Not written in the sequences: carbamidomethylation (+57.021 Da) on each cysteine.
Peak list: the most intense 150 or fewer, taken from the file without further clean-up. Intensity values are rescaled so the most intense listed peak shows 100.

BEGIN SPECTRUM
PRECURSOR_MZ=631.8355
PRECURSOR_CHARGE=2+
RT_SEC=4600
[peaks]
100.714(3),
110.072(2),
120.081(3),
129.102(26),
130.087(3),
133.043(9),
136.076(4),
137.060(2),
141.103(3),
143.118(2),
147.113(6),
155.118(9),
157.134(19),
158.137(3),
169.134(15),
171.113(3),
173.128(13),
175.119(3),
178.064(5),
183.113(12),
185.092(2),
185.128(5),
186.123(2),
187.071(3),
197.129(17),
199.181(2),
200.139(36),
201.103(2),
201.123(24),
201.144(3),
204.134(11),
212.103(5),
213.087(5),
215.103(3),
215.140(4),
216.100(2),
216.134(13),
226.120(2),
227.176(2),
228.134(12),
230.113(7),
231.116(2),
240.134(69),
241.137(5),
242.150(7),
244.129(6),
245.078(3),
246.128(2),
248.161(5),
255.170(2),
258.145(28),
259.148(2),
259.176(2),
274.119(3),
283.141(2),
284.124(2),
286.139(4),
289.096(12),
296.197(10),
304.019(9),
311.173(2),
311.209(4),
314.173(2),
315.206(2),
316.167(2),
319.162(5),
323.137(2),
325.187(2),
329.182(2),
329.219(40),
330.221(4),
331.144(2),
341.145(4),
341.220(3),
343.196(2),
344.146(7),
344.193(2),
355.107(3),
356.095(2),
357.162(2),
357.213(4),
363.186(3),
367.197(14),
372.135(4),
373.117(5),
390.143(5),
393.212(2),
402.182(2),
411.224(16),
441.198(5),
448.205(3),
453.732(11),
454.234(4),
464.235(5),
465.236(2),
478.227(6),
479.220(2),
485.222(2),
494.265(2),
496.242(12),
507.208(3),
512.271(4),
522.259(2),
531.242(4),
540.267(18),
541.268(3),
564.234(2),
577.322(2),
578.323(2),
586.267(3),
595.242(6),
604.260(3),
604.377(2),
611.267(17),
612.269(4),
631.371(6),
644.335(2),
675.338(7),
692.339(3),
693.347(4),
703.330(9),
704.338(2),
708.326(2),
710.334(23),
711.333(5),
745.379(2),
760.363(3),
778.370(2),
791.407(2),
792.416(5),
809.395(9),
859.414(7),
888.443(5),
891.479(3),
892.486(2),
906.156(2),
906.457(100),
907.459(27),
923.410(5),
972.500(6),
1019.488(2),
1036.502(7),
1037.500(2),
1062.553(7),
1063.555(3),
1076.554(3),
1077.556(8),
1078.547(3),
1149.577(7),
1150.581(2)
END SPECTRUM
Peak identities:
129.102 → y1-18
130.087 → y1-17
136.076 → Y immonium
147.113 → y1
169.134 → int. VP-28
173.128 → a2
183.113 → b2-18
186.123 → y2-18
197.129 → int. VP
201.123 → b2
204.134 → y2
215.103 → int. VD
226.120 → int. SGV-18
240.134 → b3-18
241.137 → b3-18+i
244.129 → int. SGV
245.078 → int. DE
258.145 → b3
259.148 → b3+i
296.197 → int. VPV
314.173 → int. VVD
329.219 → a4
330.221 → a4+i
344.146 → int. VDE
357.213 → b4
367.197 → y3
411.224 → int. PVVD
453.732 → y8^2
454.234 → y8^2+i
478.227 → y4-18
494.265 → y9-18^2
496.242 → y4
507.208 → int. VDEY
540.267 → int. PVVDE
541.268 → int. PVVDE+i
611.267 → y5
612.269 → y5+i
703.330 → int. PVVDEY
704.338 → int. PVVDEY+i
710.334 → y6
711.333 → y6+i
888.443 → y8-18
906.457 → y8
907.459 → y8+i
1062.553 → y10
1063.555 → y10+i
1149.577 → y11
1150.581 → y11+i
Shortlist:
* ISGVPVVDEYGK - firm
PTMs: none
Elemental formula: C57H91N13O19
Backbone bonds with an ion: 10 of 11
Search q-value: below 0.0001
From protein: Inosine-5'-monophosphate dehydrogenase (guaB, A0AAI8ML05)
Residues: 117-128
Organism: Helicobacter cinaedi
Precursor neutral mass: 1261.656 Da
Order not shown by the fragments: P5-V6

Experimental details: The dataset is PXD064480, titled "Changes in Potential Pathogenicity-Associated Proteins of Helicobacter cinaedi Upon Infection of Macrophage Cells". Species of origin: Helicobacter cinaedi CCUG 18818 = ATCC BAA-847. Bacterial cells lysed in SDS/urea, reduced with DTT, alkylated with iodoacetamide, trypsin digested, StageTip desalted; nanoLC on 50 cm C18 column, Q Exactive HF-X DDA top-15 HCD; Mascot and X! Tandem search. Recorded for this sample: strain: ATCC BAA-847. Enzyme used for proteolysis: trypsin.